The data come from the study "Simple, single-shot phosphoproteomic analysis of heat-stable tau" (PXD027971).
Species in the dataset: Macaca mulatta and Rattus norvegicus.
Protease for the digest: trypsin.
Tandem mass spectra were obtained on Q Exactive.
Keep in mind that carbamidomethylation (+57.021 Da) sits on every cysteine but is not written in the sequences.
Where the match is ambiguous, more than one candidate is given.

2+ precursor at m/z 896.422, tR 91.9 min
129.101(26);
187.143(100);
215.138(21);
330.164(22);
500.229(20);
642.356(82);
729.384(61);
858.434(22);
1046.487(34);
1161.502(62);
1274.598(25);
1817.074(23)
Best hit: TLDTSIDGMESPGNLNK (99%)
Modified residues: none
Molecular formula: C73H122N20O30S
Explained intensity: 83%
Fragment annotation:
a2	187.143
y6	642.356
y7	729.384
y10	1046.487
y1-H2O	129.101
y12	1274.598
y8	858.434
b3	330.164
b2	215.138
b5-H2O	500.229